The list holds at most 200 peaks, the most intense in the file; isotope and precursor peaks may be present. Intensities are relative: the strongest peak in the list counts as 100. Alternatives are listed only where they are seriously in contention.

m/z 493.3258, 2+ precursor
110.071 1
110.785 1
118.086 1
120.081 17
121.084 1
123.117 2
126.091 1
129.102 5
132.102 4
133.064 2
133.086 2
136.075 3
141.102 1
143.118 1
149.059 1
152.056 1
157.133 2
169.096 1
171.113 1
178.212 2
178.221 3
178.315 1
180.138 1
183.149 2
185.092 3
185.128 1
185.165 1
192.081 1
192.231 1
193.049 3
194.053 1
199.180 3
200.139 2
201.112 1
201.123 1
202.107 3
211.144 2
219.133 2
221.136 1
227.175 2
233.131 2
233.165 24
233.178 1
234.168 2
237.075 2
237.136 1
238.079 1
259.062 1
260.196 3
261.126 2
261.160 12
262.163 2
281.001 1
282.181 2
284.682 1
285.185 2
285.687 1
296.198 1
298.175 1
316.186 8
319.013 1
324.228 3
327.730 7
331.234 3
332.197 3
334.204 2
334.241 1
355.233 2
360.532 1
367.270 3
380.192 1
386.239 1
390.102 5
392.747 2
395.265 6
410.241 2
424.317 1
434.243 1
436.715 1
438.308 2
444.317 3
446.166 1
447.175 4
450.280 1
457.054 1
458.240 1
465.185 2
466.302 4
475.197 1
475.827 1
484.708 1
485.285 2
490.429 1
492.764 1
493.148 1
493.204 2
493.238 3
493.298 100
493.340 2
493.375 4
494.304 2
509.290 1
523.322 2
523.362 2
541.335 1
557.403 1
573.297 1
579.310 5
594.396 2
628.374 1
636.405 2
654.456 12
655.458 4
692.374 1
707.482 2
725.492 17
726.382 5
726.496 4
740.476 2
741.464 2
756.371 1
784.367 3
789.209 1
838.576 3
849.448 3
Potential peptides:
1. FLAPLLAKL (99%)
Molecular formula: C50H84N10O10 | Explained intensity: 33% | Backbone bonds with an ion: 8 of 8 | Protein match: Sodium-dependent glucose transporter 1 (MFSD4B, Q5TF39) | Species: Homo sapiens | Precursor neutral mass: 984.637 Da | Order not fixed by the main ion series: none
Matched peaks:
  120.08 Imm-F
  121.08 Imm-F M+1
  132.10 y1
  233.17 a2
  234.17 a2 M+1
  260.20 y2
  261.16 b2
  262.16 b2 M+1
  282.18 int(LAP)
  324.23 int(PLL)
  327.73 y6 2+
  331.23 y3
  332.20 b3
  395.27 int(LAPL)
  444.32 y4
  523.36 int(PLLAK)
  557.40 y5
  654.46 y6
  655.46 y6 M+1
  725.49 y7
  726.50 y7 M+1
  838.58 y8

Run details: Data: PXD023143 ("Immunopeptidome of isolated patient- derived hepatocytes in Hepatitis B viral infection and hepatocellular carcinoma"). Species: Homo sapiens. Sample conditions: extract: HLA-I bound peptides (immunoprecipitation). Protease digestion: not performed. MS instrument: Orbitrap Fusion Lumos | fragmentation: HCD.